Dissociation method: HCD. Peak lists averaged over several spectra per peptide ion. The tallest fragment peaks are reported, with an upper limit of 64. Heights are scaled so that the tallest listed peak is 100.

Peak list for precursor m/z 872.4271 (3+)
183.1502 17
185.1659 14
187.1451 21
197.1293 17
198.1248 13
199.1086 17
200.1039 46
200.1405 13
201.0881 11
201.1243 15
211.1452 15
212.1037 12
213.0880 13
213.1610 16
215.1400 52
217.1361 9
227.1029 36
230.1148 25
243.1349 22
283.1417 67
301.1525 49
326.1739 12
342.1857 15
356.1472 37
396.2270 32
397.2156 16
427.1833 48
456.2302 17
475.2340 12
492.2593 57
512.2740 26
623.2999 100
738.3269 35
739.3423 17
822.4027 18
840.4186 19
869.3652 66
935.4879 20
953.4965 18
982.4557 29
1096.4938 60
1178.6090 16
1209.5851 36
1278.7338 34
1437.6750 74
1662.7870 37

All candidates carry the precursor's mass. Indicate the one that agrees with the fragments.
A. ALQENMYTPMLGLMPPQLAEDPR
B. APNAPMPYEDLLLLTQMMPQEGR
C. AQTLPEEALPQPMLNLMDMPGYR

Candidate C. Tally of matched b and y ions: 0 for A, 1 for B and 14 for C.

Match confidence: 0.99
Fragment annotation:
- 183.1502: internal-LP-CO
- 187.1451: internal-TL-CO
- 197.1293: internal-TL-H2O
- 199.1086: internal-PE-CO
- 200.1039: b2
- 201.0881: internal-EA
- 211.1452: internal-LP
- 212.1037: internal-QT-H2O
- 215.1400: internal-TL
- 227.1029: internal-PE
- 230.1148: internal-QT
- 283.1417: b3-H2O
- 301.1525: b3
- 342.1857: internal-PML
- 356.1472: internal-PEE
- 396.2270: b4-H2O
- 427.1833: internal-PEEA
- 456.2302: internal-PMLN
- 475.2340: y4-NH3
- 492.2593: y4
- 623.2999: y5
- 738.3269: y6
- 739.3423: y6 13C
- 822.4027: b8-H2O
- 840.4186: b8
- 869.3652: y7
- 935.4879: b9-H2O
- 953.4965: b9
- 982.4557: y8
- 1096.4938: y9
- 1178.6090: b11
- 1209.5851: y10
- 1437.6750: y12
- 1662.7870: y14